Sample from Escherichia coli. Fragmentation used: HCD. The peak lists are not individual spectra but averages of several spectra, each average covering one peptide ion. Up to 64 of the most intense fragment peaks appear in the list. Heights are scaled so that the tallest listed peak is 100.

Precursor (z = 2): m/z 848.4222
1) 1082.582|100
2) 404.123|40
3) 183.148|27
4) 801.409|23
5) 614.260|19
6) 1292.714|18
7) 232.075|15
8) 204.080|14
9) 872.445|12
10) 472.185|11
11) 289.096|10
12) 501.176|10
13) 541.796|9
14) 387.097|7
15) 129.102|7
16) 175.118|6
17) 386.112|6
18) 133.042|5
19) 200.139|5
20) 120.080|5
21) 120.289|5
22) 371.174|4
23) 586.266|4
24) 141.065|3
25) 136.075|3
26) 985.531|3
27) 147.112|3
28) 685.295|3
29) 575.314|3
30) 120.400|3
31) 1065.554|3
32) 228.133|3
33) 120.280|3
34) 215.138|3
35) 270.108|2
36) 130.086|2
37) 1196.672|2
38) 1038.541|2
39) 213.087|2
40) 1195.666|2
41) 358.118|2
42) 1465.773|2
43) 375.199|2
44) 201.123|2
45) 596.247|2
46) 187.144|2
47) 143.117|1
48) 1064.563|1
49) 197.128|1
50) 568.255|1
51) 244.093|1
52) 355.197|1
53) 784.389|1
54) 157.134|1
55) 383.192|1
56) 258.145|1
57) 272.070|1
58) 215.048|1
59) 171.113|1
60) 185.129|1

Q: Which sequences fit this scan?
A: C[Carbamidomethyl]AGDPIPLAPETVAER [secure, 99%]

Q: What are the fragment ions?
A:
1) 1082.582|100 [y10]
2) 404.123|40 [b4]
3) 183.148|27 [unknown]
4) 801.409|23 [y7]
5) 614.260|19 [b6]
6) 1292.714|18 [y12]
7) 232.075|15 [b2]
8) 204.080|14 [a2]
9) 872.445|12 [y8]
10) 472.185|11 [unknown]
11) 289.096|10 [b3]
12) 501.176|10 [b5]
13) 541.796|9 [y10++]
14) 387.097|7 [unknown]
15) 129.102|7 [unknown]
16) 175.118|6 [y1]
17) 386.112|6 [b4-H2O]
18) 133.042|5 [a1]
19) 200.139|5 [unknown]
20) 120.080|5 [unknown]
21) 120.289|5 [unknown]
22) 371.174|4 [unknown]
23) 586.266|4 [a6]
24) 141.065|3 [unknown]
25) 136.075|3 [unknown]
26) 985.531|3 [y9]
27) 147.112|3 [unknown]
28) 685.295|3 [unknown]
29) 575.314|3 [y5]
30) 120.400|3 [unknown]
31) 1065.554|3 [y10-NH3]
32) 228.133|3 [unknown]
33) 120.280|3 [unknown]
34) 215.138|3 [unknown]
35) 270.108|2 [int GDP]
36) 130.086|2 [unknown]
37) 1196.672|2 [y11 13C]
38) 1038.541|2 [unknown]
39) 213.087|2 [int DP]
40) 1195.666|2 [y11]
41) 358.118|2 [unknown]
42) 1465.773|2 [unknown]
43) 375.199|2 [y3]
44) 201.123|2 [int TV]
45) 596.247|2 [b6-H2O]
46) 187.144|2 [unknown]
47) 143.117|1 [int VA-CO]
48) 1064.563|1 [y10-H2O]
49) 197.128|1 [unknown]
50) 568.255|1 [unknown]
51) 244.093|1 [int AGD]
52) 355.197|1 [unknown]
53) 784.389|1 [y7-NH3]
54) 157.134|1 [int LA-CO]
55) 383.192|1 [int GDPI]
56) 258.145|1 [unknown]
57) 272.070|1 [unknown]
58) 215.048|1 [unknown]
59) 171.113|1 [int VA]
60) 185.129|1 [int LA]